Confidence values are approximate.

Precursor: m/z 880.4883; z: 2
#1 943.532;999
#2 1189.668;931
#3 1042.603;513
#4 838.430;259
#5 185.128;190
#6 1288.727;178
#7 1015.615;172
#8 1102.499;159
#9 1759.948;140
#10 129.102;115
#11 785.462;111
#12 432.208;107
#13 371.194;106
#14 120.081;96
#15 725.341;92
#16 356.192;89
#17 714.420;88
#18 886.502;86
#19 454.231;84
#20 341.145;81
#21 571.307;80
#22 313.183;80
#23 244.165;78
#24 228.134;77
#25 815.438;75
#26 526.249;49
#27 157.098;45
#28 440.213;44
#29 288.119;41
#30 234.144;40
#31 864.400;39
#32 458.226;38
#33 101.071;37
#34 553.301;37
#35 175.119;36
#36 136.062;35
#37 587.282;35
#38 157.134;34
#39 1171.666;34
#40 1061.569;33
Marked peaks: 244.165 [y2], 714.420 [y7], 785.462 [y8], 886.502 [y9], 943.532 [y10], 1042.603 [y11], 1189.668 [y12], 1288.727 [y13], 185.128 [b2], 371.194 [b4], 571.307 [b6], 129.102 [y1-18], 1171.666 [y12-18], 815.438 [y17-17(2+)], 454.231 [b5-18], 553.301 [b6-18], 157.134 [a2], 157.098 [int. VG], 288.119 [int. ADT], 120.081 [immonium F]
Candidate: LAADTVFVGTAGTVGRPK - 0.99
Modified residues: none
Chemical formula: C78H130N22O24
Error: -0.4 ppm
Share of listed intensity explained: 70%
Backbone bonds with an ion: 10 of 17
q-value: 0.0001
From protein: Testis-specific Y-encoded-like protein 5 (TSPYL5, Q86VY4)
Protein positions: 116-133
Observed mass: 1758.962 Da
Order not fixed by the main ion series: L1-A2, A3-D4, G12-R16, P17-K18

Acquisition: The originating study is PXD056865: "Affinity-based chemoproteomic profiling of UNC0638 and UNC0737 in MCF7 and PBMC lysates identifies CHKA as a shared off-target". The sample was prepared from Homo sapiens. Conditions of this sample: strain: MCF7; material: whole cell lysate; extract: affinity pull-down on immobilised UNC0965 (biotinylated UNC0638). The proteins underwent trypsin digestion. The instrument in this experiment was Q Exactive. Processing: isotope clusters collapsed and converted to charge 1; other peaks left as measured.